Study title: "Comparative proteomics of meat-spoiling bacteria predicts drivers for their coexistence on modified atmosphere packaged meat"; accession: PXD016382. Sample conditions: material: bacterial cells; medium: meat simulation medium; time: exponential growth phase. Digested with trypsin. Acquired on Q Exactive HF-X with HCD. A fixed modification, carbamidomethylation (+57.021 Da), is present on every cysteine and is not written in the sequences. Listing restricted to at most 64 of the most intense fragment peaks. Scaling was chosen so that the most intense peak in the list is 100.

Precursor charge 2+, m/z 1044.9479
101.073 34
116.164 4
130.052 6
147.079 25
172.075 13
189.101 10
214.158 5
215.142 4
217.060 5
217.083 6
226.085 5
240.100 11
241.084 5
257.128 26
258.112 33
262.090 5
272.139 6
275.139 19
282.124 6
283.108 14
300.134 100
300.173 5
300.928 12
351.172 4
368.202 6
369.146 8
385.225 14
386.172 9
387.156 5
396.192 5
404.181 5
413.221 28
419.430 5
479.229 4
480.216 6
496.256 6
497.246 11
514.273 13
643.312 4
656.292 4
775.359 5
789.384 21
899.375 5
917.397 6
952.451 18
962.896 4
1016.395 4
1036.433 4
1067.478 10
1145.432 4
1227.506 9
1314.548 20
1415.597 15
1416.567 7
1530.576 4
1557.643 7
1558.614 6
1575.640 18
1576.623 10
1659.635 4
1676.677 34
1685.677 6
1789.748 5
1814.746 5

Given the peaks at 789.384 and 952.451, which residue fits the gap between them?
Gap: 163.067 | Match: tyrosine (Y) | Residue mass: 163.063

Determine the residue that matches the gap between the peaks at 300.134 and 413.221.
Observed difference: 113.087. Matching residue: leucine or isoleucine (L/I). Residue mass: 113.084.

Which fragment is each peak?
| m/z | ion |
|---|---|
| 147.079 | y1 |
| 275.139 | y2 |
| 404.181 | y3 |
| 789.384 | y6 |
| 952.451 | y7 |
| 1067.478 | y8 |
| 1227.506 | y9 |
| 1314.548 | y10 |
| 1415.597 | y11 |
| 1575.640 | y12 |
| 1676.677 | y13 |
| 1789.748 | y14 |
| 172.075 | b2 |
| 300.134 | b3 |
| 413.221 | b4 |
| 514.273 | b5 |
| 775.359 | b7 |
| 1557.643 | b13 |
| 1814.746 | b15 |
| 130.052 | y1-NH3 |
| 257.128 | y2-H2O |
| 258.112 | y2-NH3 |
| 386.172 | y3-H2O |
| 387.156 | y3-NH3 |
| 1558.614 | y12-NH3 |
| 1659.635 | y13-NH3 |
| 282.124 | b3-H2O |
| 283.108 | b3-NH3 |
| 396.192 | b4-NH3 |
| 496.256 | b5-H2O |
| 497.246 | b5-NH3 |
| 656.292 | b6-H2O |
| 899.375 | b15-NH3++ |
| 962.896 | b16-H2O++ |
| 272.139 | a3 |
| 385.225 | a4 |
| 1036.433 | precursor-NH3++ |
| 215.142 | int. IT |
| 262.090 | int. TC |
| 101.073 | immonium Q |

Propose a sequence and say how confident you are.
GNQITCTSCDYKEQEQQ, 0.99

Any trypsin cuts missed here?
1 skipped, after K12.